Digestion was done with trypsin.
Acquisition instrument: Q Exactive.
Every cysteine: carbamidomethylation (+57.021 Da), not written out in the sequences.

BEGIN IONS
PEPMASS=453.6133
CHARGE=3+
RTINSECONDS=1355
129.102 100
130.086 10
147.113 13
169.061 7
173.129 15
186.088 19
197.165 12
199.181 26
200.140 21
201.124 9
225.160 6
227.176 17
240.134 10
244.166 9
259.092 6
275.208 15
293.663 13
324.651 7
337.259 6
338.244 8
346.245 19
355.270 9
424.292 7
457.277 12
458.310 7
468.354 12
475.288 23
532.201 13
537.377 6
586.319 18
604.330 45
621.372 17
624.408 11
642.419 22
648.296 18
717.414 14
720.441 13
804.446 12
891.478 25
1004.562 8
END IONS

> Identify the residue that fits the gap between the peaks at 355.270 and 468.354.
The separation is 113.084, consistent with leucine or isoleucine (L/I) at residue mass 113.084.

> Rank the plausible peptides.
KLLLSSLEEAKK
Chance of being right: 0.99

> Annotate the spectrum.
y1-H2O+ 129.102 | y1-NH3+ 130.086 | y1+ 147.113 | int. LS-CO 173.129 | int. LL-CO 199.181 | int. AK 200.140 | int. LS 201.124 | b2-NH3+ 225.160 | int. LL 227.176 | int. EE 259.092 | y2+ 275.208 | y5-H2O++ 293.663 | b3-H2O+ 337.259 | b3-NH3+ 338.244 | y3+ 346.245 | b3+ 355.270 | y4-H2O+ 457.277 | b4+ 468.354 | y4+ 475.288 | b5-H2O+ 537.377 | y5-H2O+ 586.319 | y5+ 604.330 | b6-H2O+ 624.408 | b6+ 642.419 | y6+ 717.414 | y7+ 804.446 | y8+ 891.478 | y9+ 1004.562